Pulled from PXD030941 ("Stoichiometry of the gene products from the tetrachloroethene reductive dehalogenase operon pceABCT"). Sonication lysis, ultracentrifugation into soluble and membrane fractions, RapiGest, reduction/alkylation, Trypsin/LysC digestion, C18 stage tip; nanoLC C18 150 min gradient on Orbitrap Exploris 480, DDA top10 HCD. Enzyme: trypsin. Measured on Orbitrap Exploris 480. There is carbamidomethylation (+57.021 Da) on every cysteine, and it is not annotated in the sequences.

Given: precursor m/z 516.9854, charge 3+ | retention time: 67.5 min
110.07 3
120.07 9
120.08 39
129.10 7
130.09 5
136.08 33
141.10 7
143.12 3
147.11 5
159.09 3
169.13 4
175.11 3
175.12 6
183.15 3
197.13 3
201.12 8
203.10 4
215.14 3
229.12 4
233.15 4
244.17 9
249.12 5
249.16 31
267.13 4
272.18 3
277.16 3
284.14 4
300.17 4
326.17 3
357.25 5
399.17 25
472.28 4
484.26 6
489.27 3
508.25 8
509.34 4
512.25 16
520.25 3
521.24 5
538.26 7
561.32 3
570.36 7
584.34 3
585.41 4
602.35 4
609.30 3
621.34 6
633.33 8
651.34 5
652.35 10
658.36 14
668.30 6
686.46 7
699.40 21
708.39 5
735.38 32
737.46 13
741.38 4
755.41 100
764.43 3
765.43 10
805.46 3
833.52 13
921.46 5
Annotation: 129.10 -> y(1)-H2O, 130.09 -> y(1)-NH3, 147.11 -> y(1), 489.27 -> y(4), 509.34 -> b(5), 584.34 -> y(5)-H2O, 602.35 -> y(5), 699.40 -> y(6), 737.46 -> b(7)
Suggested sequence: KGPILLDLPLDVQK
Reliability: 90%
Chemical formula: C72H125N17O20; Calculated monoisotopic mass: 1547.9287 Da; Precursor mass error: +3.7 ppm; Intensity explained: 11%; Bond coverage: 6 of 13; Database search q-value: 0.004; Neutral mass: 1547.934 Da; Residues the ladder does not order: K1-L5, L6-D7, D11-Q13
Probable second peptide in the scan: LWNIFGER (2+), giving 175.12 -> y(1), 300.17 -> b(2), 508.25 -> y(4), 621.34 -> y(5), 735.38 -> y(6), 921.46 -> y(7)